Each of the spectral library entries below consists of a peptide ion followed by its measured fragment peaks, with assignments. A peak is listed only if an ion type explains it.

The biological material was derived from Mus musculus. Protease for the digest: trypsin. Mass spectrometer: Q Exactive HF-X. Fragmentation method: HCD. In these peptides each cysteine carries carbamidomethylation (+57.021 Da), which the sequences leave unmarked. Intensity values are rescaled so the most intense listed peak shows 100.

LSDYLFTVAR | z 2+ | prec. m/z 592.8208
120.081 74 = imm(F) / 136.076 69 = imm(Y) / 173.129 88 = a(2) / 175.120 48 = y(1) / 183.113 20 = b(2)-H2O /
201.123 90 = b(2) / 298.140 34 = b(3)-H2O / 316.151 58 = b(3) / 366.129 24 = int(SDY) / 446.272 53 = y(4) /
706.426 100 = y(6) / 869.487 54 = y(7) / 984.519 93 = y(8) / 1071.547 76 = y(9)
Posterior probability: 0.99